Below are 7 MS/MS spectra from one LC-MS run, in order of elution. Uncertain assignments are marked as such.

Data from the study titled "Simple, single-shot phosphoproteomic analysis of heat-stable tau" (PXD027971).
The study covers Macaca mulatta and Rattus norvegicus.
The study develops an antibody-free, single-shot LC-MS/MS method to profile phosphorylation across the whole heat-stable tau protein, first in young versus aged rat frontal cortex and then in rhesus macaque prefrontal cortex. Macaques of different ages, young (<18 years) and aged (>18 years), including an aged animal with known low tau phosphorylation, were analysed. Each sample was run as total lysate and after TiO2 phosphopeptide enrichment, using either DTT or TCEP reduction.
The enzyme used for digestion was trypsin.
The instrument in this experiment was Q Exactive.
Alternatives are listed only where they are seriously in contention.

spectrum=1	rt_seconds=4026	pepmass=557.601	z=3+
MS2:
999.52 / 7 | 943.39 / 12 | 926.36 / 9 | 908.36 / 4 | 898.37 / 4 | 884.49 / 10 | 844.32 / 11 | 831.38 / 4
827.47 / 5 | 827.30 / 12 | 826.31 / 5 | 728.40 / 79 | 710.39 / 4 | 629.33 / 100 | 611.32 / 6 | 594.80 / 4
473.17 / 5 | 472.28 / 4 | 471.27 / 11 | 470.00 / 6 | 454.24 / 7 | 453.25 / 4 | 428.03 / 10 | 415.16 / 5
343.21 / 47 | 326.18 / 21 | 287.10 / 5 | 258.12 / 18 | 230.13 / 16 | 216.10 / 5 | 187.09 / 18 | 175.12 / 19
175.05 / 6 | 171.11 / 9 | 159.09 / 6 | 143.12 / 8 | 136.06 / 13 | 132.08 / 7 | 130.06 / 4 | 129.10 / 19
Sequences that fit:
#1 AWGN(+0.98)NQDGVVASQPAR | about even, 45%
#2 AWGNN(+0.98)QDGVVASQPAR | about even, 40%
#3 AWGNNQ(+0.98)DGVVASQPAR | less likely, 15%
Fragment matches, assuming the first:
- 175.12: y1
- 343.21: y3
- 471.27: y4
- 629.33: y6
- 728.40: y7
- 827.47: y8
- 884.49: y9
- 999.52: y10
- 258.12: b2
- 844.32: b8
- 943.39: b9
- 326.18: y3-NH3
- 453.25: y4-H2O
- 454.24: y4-NH3
- 611.32: y6-H2O
- 710.39: y7-H2O
- 826.31: b8-H2O
- 827.30: b8-NH3
- 926.36: b9-NH3
- 230.13: a2
- 143.12: VA-CO internal
- 171.11: VA internal
- 216.10: SQ internal
- 287.10: GN(+0.98)N internal
- 415.16: GN(+0.98)NQ internal
- 159.09: imm. W

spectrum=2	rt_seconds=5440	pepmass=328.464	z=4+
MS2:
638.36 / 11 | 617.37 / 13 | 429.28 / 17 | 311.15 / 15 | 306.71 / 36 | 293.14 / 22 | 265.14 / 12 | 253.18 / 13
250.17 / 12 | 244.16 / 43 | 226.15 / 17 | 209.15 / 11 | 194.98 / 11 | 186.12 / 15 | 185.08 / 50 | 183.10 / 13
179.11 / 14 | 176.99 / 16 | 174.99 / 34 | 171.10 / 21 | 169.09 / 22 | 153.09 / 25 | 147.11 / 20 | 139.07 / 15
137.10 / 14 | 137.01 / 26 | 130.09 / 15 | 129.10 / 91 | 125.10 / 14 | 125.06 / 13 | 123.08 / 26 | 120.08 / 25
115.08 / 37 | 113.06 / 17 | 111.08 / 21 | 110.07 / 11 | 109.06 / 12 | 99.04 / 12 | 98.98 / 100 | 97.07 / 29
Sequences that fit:
#1 RKELIQLGKPK selected as M+1 | about even, 50%
Fragment matches:
- 147.11: y1
- 244.16: y2
- 429.28: y4
- 129.10: y1-H2O
- 130.09: y1-NH3
- 226.15: y2-H2O

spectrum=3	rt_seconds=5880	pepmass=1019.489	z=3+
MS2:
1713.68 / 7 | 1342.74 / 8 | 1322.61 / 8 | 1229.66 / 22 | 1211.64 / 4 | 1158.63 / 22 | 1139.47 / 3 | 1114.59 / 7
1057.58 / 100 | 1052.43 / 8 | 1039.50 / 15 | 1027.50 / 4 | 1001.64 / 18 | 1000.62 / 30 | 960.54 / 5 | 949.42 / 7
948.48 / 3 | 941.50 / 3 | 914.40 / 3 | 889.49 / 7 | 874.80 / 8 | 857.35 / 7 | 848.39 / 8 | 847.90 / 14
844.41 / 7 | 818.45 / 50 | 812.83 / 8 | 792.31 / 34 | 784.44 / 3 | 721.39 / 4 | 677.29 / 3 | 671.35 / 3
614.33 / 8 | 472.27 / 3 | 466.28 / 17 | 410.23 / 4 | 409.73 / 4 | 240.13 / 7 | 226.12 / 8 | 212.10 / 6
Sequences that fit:
#1 ERDFEDPYSGGSSGSAALATPAAPGPTPPPR selected as M+1 | highly likely, 90%
Fragment matches:
- 466.28: y4
- 721.39: y7
- 818.45: y8
- 409.73: y8(2+)
- 889.49: y9
- 960.54: y10
- 1057.58: y11
- 1158.63: y12
- 1229.66: y13
- 1342.74: y14
- 677.29: b5
- 792.31: b6
- 1052.43: b8
- 1139.47: b9
- 1713.68: b17
- 857.35: b17(2+)
- 949.42: b19(2+)
- 1211.64: y13-H2O
- 812.83: b16-H2O(2+)
- 226.12: APG internal
- 240.13: PAA internal
- 410.23: y8(2+) iso1

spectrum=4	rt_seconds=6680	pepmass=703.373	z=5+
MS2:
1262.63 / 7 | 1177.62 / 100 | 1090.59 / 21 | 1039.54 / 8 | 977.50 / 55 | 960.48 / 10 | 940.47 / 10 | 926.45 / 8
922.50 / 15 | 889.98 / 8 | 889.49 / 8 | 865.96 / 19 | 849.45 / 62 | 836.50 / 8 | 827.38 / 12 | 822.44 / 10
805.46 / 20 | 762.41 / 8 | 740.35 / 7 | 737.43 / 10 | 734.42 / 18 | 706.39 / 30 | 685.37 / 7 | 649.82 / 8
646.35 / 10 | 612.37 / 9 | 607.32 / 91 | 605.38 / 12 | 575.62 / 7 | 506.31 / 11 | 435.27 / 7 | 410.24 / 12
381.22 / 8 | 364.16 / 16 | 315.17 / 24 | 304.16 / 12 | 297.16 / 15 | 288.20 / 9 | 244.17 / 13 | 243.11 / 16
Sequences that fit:
#1 NQGSMVSEPVKNQGLVISGPVKDQDVVVPEHPK selected as M+1 | highly likely, 85%
Fragment matches:
- 244.17: y2
- 381.22: y3
- 607.32: y5
- 304.16: y5(2+)
- 706.39: y6
- 805.46: y7
- 1262.63: y11
- 822.44: y15(2+)
- 865.96: y16(2+)
- 922.50: y17(2+)
- 1090.59: y31(3+)
- 243.11: b2
- 364.16: PEH internal

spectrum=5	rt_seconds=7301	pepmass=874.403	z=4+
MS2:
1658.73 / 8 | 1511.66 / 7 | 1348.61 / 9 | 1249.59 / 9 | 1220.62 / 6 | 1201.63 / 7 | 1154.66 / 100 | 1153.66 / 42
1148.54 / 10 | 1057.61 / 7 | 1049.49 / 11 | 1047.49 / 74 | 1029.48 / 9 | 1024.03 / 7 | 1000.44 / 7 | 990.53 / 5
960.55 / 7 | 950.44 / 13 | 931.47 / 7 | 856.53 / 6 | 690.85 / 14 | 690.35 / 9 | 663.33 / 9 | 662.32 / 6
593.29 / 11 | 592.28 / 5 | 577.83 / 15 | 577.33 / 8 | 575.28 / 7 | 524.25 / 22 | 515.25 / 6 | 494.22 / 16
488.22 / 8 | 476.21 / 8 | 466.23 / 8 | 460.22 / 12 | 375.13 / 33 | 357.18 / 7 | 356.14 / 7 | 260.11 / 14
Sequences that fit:
#1 MQDLPEESSLEYRQEYFVTTPGTEASETQK selected as M+1 | more likely than not, 80%
#2 MQDLPEESSLEYRQ(+0.98)EYFVTTPGTEASETQK | less likely, 10%
Fragment matches, assuming the first:
- 663.33: y6
- 950.44: y9
- 1047.49: y10
- 524.25: y10(2+)
- 1148.54: y11
- 1249.59: y12
- 260.11: b2
- 375.13: b3
- 488.22: b4
- 1029.48: y10-H2O
- 515.25: y10-H2O(2+)
- 460.22: a4
- 356.14: PEE internal
- 357.18: QDL internal

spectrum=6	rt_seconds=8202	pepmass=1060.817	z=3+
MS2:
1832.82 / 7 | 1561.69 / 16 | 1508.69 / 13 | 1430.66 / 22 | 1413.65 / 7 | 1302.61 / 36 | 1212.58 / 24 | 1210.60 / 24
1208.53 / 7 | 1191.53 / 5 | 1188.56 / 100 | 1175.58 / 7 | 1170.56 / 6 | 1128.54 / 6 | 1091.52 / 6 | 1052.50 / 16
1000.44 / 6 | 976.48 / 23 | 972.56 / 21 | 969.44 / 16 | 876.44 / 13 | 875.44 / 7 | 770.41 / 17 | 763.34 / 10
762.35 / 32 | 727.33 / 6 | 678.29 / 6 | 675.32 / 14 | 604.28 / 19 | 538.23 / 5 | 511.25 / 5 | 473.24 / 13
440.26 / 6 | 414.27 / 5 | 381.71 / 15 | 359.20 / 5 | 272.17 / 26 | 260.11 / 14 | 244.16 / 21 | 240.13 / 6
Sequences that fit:
#1 SMMQSLSQNP(+15.99)DLAAQMQNPDTLSAMSNPR selected as M+1 | about even, 55%
#2 SMMQSLSQNPDLAAQM(+15.99)QNPDTLSAMSNPR selected as M+1 | less likely, 10%
#3 SMM(+15.99)QSLSQNPDLAAQMQNPDTLSAMSNPR selected as M+1 | less likely, 10%
#4 SM(+15.99)MQSLSQNPDLAAQMQNPDTLSAMSNPR selected as M+1 | less likely, 10%
Fragment matches, assuming the first:
- 272.17: y2
- 473.24: y4
- 604.28: y5
- 675.32: y6
- 762.35: y7
- 875.44: y8
- 976.48: y9
- 1091.52: y10
- 1188.56: y11
- 1302.61: y12
- 1430.66: y13
- 1561.69: y14
- 678.29: b6
- 1170.56: y11-H2O
- 1413.65: y13-NH3
- 260.11: MQ internal
- 876.44: y8 iso1

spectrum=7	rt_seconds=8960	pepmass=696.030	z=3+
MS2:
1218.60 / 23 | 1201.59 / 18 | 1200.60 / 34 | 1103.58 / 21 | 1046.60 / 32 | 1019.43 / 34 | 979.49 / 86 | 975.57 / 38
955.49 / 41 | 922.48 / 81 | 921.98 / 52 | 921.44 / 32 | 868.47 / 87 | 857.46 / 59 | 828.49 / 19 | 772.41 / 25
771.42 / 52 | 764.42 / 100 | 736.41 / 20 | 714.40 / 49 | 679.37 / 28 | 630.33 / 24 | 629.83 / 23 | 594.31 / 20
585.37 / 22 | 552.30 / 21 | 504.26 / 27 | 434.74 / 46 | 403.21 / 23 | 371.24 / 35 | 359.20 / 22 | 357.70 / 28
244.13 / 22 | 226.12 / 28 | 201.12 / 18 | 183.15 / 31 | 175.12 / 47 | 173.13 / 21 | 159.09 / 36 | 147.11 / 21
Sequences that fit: unknown